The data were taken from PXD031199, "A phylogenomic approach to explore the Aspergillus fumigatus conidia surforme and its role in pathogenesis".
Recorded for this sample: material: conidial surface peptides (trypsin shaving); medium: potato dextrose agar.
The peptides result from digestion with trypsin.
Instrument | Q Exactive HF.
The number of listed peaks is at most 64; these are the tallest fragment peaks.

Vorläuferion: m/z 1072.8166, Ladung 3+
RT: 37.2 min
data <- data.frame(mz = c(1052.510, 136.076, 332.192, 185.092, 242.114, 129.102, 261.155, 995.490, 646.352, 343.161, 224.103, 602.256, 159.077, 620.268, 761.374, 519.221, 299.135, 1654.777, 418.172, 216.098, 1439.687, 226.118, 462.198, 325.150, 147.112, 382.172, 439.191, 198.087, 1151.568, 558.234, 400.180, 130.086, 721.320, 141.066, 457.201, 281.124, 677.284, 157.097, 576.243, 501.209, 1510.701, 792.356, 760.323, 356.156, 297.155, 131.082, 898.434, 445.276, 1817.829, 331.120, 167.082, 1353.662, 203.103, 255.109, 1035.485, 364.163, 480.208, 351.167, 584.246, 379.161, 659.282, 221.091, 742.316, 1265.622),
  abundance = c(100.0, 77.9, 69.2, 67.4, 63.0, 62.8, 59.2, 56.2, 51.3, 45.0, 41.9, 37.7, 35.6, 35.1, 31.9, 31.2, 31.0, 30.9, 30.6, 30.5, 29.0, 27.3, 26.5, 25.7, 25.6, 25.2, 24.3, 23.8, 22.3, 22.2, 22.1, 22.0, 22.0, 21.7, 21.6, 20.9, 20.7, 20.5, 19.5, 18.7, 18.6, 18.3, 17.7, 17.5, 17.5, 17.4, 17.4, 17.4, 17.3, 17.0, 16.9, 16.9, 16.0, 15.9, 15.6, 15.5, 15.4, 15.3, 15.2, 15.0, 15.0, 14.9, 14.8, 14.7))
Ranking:
1. GTTTGGYGTGTTAGDTYGSASSNVGPHDSNIANK (0.90)
Modified residues: none
Matched intensity: 65%
Cleavages seen: 15 of 33
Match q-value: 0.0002
Stretches of unproven order: G1-T2, T3-T16, G18-A20, S29-N30
Fragment ions: 147.112: y1, 261.155: y2, 131.082: y2^2, 332.192: y3, 445.276: y4, 646.352: y6, 761.374: y7, 898.434: y8, 995.490: y9, 1052.510: y10, 1151.568: y11, 1265.622: y12, 1439.687: y14, 1654.777: y17, 1817.829: y18, 159.077: b2, 129.102: y1-H2O, 130.086: y1-NH3, 1035.485: y10-NH3, 141.066: b2-H2O, 242.114: b3-H2O, 343.161: b4-H2O, 400.180: b5-H2O, 457.201: b6-H2O, 620.268: b7-H2O, 677.284: b8-H2O, 157.097: VG internal, 185.092: TT-H2O internal, 198.087: TGG-H2O internal, 203.103: TT internal, 216.098: TGG internal, 221.091: GY internal, 379.161: TGGY internal, 136.076: Imm-Y